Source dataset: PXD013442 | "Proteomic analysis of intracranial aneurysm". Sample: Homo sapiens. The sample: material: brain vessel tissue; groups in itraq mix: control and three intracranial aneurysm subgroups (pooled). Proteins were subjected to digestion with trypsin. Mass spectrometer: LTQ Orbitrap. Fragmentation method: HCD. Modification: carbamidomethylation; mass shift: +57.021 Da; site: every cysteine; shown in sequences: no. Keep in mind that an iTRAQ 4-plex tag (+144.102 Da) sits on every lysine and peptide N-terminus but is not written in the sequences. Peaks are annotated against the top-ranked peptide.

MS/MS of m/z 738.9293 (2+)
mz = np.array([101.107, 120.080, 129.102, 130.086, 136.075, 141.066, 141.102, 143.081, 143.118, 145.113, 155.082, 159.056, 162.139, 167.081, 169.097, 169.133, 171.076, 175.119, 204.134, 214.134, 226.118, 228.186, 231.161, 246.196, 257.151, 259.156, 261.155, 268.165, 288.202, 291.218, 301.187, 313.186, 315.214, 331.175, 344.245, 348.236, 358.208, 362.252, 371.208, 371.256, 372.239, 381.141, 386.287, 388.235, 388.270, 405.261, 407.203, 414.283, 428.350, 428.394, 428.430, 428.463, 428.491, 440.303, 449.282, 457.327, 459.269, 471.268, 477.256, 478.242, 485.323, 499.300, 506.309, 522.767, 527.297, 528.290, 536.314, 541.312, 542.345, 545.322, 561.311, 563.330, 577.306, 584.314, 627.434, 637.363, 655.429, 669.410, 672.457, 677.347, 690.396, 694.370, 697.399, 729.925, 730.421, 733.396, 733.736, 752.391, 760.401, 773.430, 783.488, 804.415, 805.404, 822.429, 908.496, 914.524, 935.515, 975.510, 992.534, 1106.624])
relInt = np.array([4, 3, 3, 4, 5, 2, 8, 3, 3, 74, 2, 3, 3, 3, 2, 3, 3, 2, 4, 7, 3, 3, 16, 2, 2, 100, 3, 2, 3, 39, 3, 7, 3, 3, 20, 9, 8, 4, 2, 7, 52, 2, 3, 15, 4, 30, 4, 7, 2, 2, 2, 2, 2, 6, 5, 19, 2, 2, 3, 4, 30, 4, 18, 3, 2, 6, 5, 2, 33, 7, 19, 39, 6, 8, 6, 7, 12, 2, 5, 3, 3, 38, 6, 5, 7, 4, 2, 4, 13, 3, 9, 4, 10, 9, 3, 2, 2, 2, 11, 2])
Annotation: {"231.16": "a1", "259.16": "b1", "291.22": "y1", "344.25": "a2", "372.24": "b2", "388.24": "y2-NH3", "405.26": "y2", "457.33": "a3", "485.32": "b3", "506.31": "y3", "542.35": "b4", "545.32": "y4-H2O", "563.33": "y4", "627.43": "a5", "655.43": "b5", "677.35": "y5-NH3", "694.37": "y5", "729.93": "precursor-H2O^2+", "730.42": "precursor-NH3^2+", "783.49": "b6", "804.42": "y6-H2O", "805.40": "y6-NH3", "822.43": "y6", "914.52": "b7", "935.52": "y7", "975.51": "y8-NH3", "992.53": "y8"}
Interpretation: NIIGLQMGTNK, very strong, 99%
Modifications: only the fixed ones | Molecular formula: C58[13C]6H113N17[15N]2O18S | Monoisotopic mass: 1475.8374 Da | Precursor error: +4.5 ppm | Bonds covered: 10 of 10 | From protein: Calponin-1 (CNN1, P51911) | Residues: 162-172 | Measured neutral mass: 1475.844 Da